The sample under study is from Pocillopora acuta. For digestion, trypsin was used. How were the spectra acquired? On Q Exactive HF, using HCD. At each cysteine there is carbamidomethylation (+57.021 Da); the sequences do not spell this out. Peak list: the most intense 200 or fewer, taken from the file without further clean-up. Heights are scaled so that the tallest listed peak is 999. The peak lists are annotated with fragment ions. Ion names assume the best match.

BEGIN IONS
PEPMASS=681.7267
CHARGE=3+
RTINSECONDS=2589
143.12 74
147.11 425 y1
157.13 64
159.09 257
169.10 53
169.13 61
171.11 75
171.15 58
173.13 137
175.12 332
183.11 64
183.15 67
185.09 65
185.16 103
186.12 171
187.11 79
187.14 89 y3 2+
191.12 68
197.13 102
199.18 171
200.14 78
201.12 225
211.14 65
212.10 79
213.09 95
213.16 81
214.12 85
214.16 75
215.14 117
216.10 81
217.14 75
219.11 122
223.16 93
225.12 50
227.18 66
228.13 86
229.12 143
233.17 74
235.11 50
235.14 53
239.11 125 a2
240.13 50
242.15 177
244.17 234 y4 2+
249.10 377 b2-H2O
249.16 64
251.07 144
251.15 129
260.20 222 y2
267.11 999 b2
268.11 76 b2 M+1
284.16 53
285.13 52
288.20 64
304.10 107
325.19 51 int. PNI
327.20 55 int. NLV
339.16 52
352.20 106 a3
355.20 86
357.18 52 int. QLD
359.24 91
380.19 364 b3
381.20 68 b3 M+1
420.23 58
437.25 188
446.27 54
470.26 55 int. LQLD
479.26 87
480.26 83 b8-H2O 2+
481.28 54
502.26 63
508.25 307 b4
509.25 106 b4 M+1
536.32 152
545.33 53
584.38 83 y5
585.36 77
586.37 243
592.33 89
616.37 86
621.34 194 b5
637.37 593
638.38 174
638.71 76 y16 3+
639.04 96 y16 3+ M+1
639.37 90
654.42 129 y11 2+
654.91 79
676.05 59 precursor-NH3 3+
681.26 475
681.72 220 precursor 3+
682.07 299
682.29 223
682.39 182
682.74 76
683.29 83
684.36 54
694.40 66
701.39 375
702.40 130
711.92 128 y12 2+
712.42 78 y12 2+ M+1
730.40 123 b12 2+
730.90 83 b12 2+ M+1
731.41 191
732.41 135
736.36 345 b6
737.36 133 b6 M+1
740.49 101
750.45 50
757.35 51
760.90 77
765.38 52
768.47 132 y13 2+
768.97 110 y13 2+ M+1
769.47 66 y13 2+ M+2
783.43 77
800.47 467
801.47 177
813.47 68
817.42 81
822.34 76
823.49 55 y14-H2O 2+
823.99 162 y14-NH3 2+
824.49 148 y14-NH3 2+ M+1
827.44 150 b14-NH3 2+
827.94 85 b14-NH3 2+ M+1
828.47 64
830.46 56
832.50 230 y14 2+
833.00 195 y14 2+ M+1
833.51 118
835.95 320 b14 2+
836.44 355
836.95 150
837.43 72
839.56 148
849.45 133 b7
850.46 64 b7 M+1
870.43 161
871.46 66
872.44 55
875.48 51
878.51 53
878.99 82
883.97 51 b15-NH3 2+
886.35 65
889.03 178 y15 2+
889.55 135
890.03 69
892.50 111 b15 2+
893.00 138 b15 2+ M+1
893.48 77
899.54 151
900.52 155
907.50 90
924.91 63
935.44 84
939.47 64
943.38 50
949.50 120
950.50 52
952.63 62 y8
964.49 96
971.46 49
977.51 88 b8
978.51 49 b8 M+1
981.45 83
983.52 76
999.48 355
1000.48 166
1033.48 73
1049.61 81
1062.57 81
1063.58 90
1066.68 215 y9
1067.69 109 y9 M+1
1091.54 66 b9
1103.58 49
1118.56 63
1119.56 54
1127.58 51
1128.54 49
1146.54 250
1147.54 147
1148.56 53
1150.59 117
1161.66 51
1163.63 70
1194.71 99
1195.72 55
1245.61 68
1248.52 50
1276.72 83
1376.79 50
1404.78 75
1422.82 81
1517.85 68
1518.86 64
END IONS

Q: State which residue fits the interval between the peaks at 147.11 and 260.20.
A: Peak-to-peak difference 113.09; matches leucine or isoleucine (L/I), residue mass 113.08.

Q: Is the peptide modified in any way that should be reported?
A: Yes; acetylation on the N-terminus.

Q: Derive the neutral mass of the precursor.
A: Applying (m/z − 1.00728) × 3 yields 2042.158 Da.

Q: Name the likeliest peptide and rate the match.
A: (ac)-SHLQLDLQNLVRPNILK [very strong]